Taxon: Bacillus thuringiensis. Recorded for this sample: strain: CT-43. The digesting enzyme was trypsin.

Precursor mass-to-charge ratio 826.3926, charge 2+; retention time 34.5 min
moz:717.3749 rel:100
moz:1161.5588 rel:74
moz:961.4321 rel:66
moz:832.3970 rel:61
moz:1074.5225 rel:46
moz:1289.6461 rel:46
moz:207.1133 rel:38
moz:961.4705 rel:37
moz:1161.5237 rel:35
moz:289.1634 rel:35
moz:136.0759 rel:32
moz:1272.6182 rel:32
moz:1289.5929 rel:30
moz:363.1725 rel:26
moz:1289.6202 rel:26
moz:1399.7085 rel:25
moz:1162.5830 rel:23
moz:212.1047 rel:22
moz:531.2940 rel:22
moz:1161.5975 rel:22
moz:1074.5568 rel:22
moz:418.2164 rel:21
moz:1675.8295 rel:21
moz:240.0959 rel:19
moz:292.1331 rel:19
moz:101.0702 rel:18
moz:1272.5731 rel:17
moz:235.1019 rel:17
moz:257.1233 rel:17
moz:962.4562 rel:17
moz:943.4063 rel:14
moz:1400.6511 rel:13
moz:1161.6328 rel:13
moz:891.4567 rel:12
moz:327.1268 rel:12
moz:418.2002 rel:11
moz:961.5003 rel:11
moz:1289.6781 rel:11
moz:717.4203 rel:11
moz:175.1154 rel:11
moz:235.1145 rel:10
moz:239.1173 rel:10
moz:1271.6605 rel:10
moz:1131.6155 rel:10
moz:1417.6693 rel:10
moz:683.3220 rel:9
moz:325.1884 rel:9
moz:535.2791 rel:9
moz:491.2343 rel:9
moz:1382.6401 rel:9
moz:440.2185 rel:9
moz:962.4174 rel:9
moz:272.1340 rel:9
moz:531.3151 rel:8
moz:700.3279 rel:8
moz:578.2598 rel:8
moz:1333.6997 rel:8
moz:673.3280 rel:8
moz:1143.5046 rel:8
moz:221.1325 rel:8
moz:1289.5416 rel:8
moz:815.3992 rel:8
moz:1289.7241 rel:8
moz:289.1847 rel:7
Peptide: AYQQSLEDWLENR, 0.99
Mods: none | Calculated monoisotopic mass: 1650.7638 Da | Share of listed intensity explained: 51% | Bonds covered: 10 of 12 | Order taken from the database: A1-Y2, N12-R13
Interpreted peaks:
289.1634: y2
418.2002: y3
531.2940: y4
717.3749: y5
832.3970: y6
961.4321: y7
1074.5225: y8
1161.5588: y9
1289.6202: y10
1417.6693: y11
363.1725: b3
491.2343: b4
578.2598: b5
272.1340: y2-17
700.3279: y5-17
1272.5731: y10-17
1400.6511: y11-17
673.3280: b6-18
207.1133: a2
257.1233: internal QQ
292.1331: internal YQ
101.0702: immonium Q
136.0759: immonium Y